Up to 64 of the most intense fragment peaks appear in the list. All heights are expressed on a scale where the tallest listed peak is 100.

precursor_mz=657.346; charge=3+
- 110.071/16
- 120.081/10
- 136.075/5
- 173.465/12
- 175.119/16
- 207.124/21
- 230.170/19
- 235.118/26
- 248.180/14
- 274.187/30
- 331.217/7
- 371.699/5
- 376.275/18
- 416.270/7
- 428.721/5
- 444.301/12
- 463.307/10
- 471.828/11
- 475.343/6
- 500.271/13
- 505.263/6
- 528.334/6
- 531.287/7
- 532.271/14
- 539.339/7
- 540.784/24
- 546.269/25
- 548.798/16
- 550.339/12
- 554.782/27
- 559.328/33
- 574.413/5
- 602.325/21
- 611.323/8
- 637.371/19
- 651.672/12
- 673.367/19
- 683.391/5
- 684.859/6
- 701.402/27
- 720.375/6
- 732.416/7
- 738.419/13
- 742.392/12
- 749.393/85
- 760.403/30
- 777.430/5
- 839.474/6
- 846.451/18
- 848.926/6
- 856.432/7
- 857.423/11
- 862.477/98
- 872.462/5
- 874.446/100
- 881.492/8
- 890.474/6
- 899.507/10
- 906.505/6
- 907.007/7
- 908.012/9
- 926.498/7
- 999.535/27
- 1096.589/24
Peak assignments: {"b6": 874.446, "y7": 862.477, "y6": 749.393, "b3": 559.328, "b5": 760.403, "y2": 274.187, "y8": 999.535, "b8^2": 554.782, "int PH": 235.118, "b8-17^2": 546.269, "y9": 1096.589, "int PH-28": 207.124, "y5": 602.325, "tag ion": 230.170, "b4": 673.367, "a6": 846.451, "y1": 175.119, "y9^2": 548.798, "imm(H)": 110.071, "y8^2": 500.271, "parent-17^3": 651.672, "b2": 444.301, "b5-18": 742.392, "b6-17": 857.423, "imm(F)": 120.081, "b9^2": 611.323, "b6-18": 856.432, "b1": 331.217, "y4": 531.287, "b11^2": 720.375, "b10^2": 684.859, "b13^2": 848.926}
Putative peptide: [TMT6plex]-TIDNSNPHLFAQEVR
Conf.: 0.99
Elemental formula: C83[13C]4H137N24[15N]O27 | Bonds covered: 13 of 14 | Source protein: PDZ GRASP-type domain-containing protein (CTHT_0067440, G0SGT0) | Position in protein: 55-69 | Species: Chaetomium thermophilum

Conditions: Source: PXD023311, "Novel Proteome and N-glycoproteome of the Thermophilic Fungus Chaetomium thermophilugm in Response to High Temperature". Source species: Thermochaetoides thermophila. Conditions of this sample: strain: CGMCC 3.17990; material: mycelium; medium: CCM medium; time: 3 days growth; temperature: 30, 50 and 55 °C mixed in one TMT set; fraction: 16. Cleaved with trypsin. MS2 spectra: HCD, acquired on Q Exactive Plus.